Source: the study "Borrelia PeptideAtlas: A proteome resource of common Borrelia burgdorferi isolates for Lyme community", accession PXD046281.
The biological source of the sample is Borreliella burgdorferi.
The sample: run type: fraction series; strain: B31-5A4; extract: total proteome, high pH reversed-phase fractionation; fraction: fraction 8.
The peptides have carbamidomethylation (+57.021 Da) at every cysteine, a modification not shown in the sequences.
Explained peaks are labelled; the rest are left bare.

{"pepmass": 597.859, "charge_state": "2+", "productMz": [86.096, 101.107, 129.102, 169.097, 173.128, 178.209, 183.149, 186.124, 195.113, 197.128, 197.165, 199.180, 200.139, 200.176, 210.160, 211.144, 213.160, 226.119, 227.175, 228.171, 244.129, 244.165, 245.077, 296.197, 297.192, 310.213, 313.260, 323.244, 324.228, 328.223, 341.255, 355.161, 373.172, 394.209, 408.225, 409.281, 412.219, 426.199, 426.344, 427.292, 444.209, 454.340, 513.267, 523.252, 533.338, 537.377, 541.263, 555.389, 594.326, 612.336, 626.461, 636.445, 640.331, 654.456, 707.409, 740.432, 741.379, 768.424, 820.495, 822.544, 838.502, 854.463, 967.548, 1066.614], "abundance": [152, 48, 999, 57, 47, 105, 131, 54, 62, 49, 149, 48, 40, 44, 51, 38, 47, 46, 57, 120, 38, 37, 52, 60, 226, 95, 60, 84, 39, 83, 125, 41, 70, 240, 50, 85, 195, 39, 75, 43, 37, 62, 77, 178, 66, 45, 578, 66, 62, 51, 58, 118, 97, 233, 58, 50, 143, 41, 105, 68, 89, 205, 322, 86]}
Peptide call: none found